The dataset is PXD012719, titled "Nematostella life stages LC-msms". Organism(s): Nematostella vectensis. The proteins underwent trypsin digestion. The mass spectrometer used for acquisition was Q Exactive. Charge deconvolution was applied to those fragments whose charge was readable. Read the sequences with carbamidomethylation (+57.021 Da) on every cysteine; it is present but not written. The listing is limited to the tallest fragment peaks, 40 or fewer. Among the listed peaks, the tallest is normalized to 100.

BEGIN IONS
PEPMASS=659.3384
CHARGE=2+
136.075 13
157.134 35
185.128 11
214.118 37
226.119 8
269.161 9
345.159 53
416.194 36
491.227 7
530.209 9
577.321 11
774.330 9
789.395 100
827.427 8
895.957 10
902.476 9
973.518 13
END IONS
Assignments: [(577.321, "y4"), (789.395, "y6 +PD"), (902.476, "y7 +I"), (973.518, "y8 +A"), (214.118, "b2 +[+43.0058]-LG"), (345.159, "b3 +M"), (416.194, "b4 +A"), (157.134, "int. AI-CO"), (185.128, "int. AI"), (530.209, "int. PDMW")]
Proposed sequence: [+43.0058]-LGMAIPDMWIK, probability 90%
Theoretical neutral mass: 1316.6621 Da
Error: +0.1 ppm
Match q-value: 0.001
Neutral mass: 1316.662 Da
Order taken from the database: L1-G2, P6-D7, M8-K11